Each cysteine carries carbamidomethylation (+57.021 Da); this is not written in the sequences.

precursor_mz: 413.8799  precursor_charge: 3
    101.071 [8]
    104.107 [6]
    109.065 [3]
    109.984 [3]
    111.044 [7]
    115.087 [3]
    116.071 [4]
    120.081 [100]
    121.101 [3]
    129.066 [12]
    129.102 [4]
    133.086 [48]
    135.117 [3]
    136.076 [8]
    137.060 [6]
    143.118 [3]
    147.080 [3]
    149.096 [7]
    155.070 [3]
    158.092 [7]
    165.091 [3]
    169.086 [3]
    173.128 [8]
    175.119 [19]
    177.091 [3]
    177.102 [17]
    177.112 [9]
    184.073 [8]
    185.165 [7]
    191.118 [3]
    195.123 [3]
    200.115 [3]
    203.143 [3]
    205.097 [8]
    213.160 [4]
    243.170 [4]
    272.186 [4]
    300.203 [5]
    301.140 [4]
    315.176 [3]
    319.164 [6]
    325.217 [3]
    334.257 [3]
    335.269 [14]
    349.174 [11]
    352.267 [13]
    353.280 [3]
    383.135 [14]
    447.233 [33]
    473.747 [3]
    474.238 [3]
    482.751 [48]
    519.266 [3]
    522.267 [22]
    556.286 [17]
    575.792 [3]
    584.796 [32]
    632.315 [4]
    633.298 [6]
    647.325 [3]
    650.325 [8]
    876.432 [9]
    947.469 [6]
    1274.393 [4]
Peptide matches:
- AGFASRQPYSR (confidence 99%)
Chemical formula: C54H82N18O16; Monoisotopic mass: 1238.6156 Da; Mass error: +1.8 ppm; Intensity explained: 60%; Protein match: Unconventional myosin-Ig (MYO1G, B0I1T2); Protein positions: 636-646; Species: Homo sapiens; Order not fixed by the main ion series: S5-R6, P8-S10
Peak assignments: a2 (101.071) | immonium F (120.081) | b2 (129.066) | immonium Y (136.076) | y1-NH3 (158.092) | y1 (175.119) | internal-GF-CO (177.102) | internal-GF (205.097) | internal-ASR (315.176) | y7(2+) (447.233) | y8-H2O(2+) (473.747) | y8-NH3(2+) (474.238) | y8(2+) (482.751) | y4 (522.267) | y9(2+) (556.286) | y10-H2O(2+) (575.792) | y10(2+) (584.796) | y5-H2O (632.315) | y5-NH3 (633.298) | y5 (650.325) | y7-NH3 (876.432) | y8-NH3 (947.469)

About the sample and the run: Sample organism: Homo sapiens. Recorded for this sample: material: T lymphocyte nuclei; extract: TiO2 phosphopeptide enrichment; silac mix: resting vs IL-2 stimulated 5 min. enzyme=trypsin. The fragments were produced by HCD.